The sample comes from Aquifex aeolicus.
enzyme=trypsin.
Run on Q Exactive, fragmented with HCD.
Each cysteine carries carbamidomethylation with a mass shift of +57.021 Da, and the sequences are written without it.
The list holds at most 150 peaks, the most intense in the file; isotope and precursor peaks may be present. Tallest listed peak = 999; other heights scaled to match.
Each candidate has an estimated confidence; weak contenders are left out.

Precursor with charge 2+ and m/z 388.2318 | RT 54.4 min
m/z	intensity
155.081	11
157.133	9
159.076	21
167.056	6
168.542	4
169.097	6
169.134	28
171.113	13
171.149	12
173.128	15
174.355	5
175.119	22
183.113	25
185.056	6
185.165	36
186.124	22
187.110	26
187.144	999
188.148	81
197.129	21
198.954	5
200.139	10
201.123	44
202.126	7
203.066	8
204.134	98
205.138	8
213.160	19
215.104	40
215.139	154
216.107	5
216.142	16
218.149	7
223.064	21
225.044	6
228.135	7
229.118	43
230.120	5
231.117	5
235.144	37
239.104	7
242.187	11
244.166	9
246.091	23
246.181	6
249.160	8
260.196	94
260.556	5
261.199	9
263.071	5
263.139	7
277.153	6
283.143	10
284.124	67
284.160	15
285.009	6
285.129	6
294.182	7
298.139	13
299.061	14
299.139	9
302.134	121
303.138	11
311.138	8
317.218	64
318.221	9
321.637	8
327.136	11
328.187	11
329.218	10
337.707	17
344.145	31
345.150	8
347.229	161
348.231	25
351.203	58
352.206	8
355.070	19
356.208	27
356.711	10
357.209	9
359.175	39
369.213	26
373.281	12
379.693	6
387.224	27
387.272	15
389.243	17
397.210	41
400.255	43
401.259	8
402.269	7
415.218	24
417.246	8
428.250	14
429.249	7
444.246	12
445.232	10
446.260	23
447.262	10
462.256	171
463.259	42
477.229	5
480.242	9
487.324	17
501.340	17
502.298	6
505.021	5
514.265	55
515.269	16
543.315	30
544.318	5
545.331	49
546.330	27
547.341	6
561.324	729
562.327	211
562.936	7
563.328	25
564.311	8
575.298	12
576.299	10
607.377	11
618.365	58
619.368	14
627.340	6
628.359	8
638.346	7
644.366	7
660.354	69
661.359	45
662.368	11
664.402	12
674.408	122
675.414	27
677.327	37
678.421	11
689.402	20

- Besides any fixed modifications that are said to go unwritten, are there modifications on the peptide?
  No modification to report.

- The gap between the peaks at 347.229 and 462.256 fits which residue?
  Gap of 115.027 observed, consistent with residue mass 115.027 for aspartate (D).

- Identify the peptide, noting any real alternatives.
  * TLVDSLK [99%]

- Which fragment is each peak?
  187.144,a2+
561.324,y5+
562.327,y5+ isotope
462.256,y4+
347.229,y3+
215.139,b2+
674.408,y6+
302.134,int(VDS)
260.196,y2+
188.148,a2+ isotope
284.124,int(VDS-H2O)
201.123,int(SL)
463.259,y4+ isotope
215.104,int(VD)
185.165,int(LV-CO)
543.315,y5-H2O+
675.414,y6+ isotope
563.328,y5+ 2nd isotope
183.113,int(SL-H2O)
348.231,y3+ isotope
415.218,int(LVDS)
197.129,b2-H2O+
213.160,int(LV)
337.707,y6++
216.142,b2+ isotope
173.128,int(SL-CO)
444.246,y4-H2O+
303.138,int(VDS) isotope
242.187,y2-H2O+
329.218,y3-H2O+
445.232,y4-NH3+
261.199,y2+ isotope
203.066,int(DS)
202.126,int(SL) isotope
285.129,int(VDS-H2O) isotope
185.056,int(DS-H2O)
544.318,y5-H2O+ isotope
216.107,int(VD) isotope
Likely co-fragmented peptide: LDVELGK (2+), giving y2+ 204.134, b2+ 229.118, y3+ 317.218, b3+ 328.187, y4+ 446.260, y5+ 545.331, y6+ 660.354